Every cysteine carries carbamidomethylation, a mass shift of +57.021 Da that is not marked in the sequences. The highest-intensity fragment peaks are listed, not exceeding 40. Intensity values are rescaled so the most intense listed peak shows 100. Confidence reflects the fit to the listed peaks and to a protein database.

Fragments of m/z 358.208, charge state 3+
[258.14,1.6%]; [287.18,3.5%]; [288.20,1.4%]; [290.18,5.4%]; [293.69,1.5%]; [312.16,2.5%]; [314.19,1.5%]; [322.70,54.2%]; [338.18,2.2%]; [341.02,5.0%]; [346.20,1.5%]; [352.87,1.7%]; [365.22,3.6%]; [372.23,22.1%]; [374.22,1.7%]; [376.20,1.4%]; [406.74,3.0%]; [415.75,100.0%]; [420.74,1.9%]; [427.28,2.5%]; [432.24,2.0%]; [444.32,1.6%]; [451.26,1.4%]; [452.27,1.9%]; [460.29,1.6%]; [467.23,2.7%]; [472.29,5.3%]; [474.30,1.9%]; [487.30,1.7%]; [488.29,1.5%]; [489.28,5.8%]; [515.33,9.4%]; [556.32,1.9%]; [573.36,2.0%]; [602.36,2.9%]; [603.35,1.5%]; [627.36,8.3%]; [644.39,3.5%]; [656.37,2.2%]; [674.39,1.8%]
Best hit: ELSVAEIRR 99%
PTMs: none; Molecular formula: C45H81N15O15; Explained intensity: 74%; Cleavages seen: 5 of 8; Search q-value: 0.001; Protein match: Peptidase, U32 family (MXAN_5839, Q1D047); Residues: 146-154; Observed mass: 1071.602 Da; Residues the ladder does not order: E6-R9
Ions assigned:
y(4)++ 287.18
b(3)-H2O 312.16
y(5)++ 322.70
y(6)++ 372.23
y(7)-H2O++ 406.74
y(7)++ 415.75
y(3)-NH3 427.28
y(8)++ 472.29
y(4)-NH3 556.32
y(5)-NH3 627.36
y(5) 644.39

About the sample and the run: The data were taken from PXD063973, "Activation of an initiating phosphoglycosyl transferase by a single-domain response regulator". Sample organism: Myxococcus xanthus DK 1622. The sample: strain: DK1622 background; material: cells. Digestion: trypsin. MS instrument: Orbitrap Exploris 480 | fragmentation: HCD.